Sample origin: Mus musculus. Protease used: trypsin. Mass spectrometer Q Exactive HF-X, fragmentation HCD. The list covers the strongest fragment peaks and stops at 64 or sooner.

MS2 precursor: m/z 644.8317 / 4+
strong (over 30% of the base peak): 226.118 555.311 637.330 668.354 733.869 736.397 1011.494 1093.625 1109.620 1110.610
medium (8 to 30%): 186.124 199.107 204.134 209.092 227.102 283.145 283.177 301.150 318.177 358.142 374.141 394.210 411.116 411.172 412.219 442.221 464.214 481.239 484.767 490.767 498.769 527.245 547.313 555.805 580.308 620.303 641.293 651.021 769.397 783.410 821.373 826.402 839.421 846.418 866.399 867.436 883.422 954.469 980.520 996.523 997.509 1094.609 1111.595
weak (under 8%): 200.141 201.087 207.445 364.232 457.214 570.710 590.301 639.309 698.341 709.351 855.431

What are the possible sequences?
1) THLRDM(+15.99)IILPEMVGSMVGVYNGK | near certain

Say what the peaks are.
204.134 [y_2]; 318.177 [y_3]; 481.239 [y_4]; 580.308 [y_5]; 637.330 [y_6]; 736.397 [y_7]; 867.436 [y_8]; 954.469 [y_9]; 1011.494 [y_10]; 442.221 [b_7^2]; 996.523 [b_8]; 498.769 [b_8^2]; 1109.620 [b_9]; 555.311 [b_9^2]; 668.354 [b_11^2]; 733.869 [b_12^2]; 783.410 [b_13^2]; 855.431 [b_15^2]; 186.124 [y_2-H2O]; 301.150 [y_3-NH3]; 464.214 [y_4-NH3]; 620.303 [y_6-NH3]; 846.418 [b_15-H2O^2]; 199.107 [PE-CO internal]; 209.092 [PE-H2O internal]; 227.102 [PE internal]; 358.142 [PEM internal]

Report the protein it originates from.
Small ribosomal subunit protein uS19 (Rps15, P62843), residues 78 to 100.

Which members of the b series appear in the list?
b7, b8, b9, b11, b12, b13 and b15.